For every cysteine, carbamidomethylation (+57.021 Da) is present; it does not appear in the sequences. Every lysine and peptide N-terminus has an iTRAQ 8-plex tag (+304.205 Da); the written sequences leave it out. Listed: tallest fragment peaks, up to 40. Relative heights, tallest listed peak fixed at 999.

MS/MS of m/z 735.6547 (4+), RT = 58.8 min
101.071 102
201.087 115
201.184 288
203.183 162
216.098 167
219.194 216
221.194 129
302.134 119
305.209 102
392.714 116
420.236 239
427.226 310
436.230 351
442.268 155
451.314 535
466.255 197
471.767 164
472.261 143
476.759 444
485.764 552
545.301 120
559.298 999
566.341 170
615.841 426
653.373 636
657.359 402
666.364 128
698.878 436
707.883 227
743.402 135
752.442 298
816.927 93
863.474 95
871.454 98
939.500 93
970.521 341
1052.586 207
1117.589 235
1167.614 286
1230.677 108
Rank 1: HINDSVFLTTAEVISQQVSDK
How sure: 99%
Competing matches: none
Formula: C115[13C]14H211N33[15N]2O42
Calculated monoisotopic mass: 2938.5861 Da
Precursor error: +1.2 ppm
Cleavages seen: 12 of 20
Ions assigned:
101.071 102 [Q immonium]
201.087 115 [int. AE]
201.184 288 [n/a]
203.183 162 [n/a]
216.098 167 [int. SQ]
219.194 216 [n/a]
221.194 129 [n/a]
302.134 119 [int. DSV]
305.209 102 [tag ion]
392.714 116 [b4++]
420.236 239 [n/a]
427.226 310 [b5-H2O++]
436.230 351 [b5++]
442.268 155 [b1]
451.314 535 [y1]
466.255 197 [n/a]
471.767 164 [n/a]
472.261 143 [n/a]
476.759 444 [b6-H2O++]
485.764 552 [b6++]
545.301 120 [n/a]
559.298 999 [b7++]
566.341 170 [y2]
615.841 426 [b8++]
653.373 636 [y3]
657.359 402 [b9-H2O++]
666.364 128 [b9++]
698.878 436 [n/a]
707.883 227 [b10-H2O++]
743.402 135 [b11-H2O++]
752.442 298 [y4]
816.927 93 [b12++]
863.474 95 [y5-NH3]
871.454 98 [b5]
939.500 93 [n/a]
970.521 341 [b6]
1052.586 207 [n/a]
1117.589 235 [b7]
1167.614 286 [n/a]
1230.677 108 [b8]

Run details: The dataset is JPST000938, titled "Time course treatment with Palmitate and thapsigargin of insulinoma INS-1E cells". Sample from Rattus rattus. Conditions of this sample: material: INS-1E insulinoma cells; strain: INS-1E. The proteins underwent trypsin digestion. The mass spectrometer used was LTQ Orbitrap Velos, with HCD as the fragmentation method.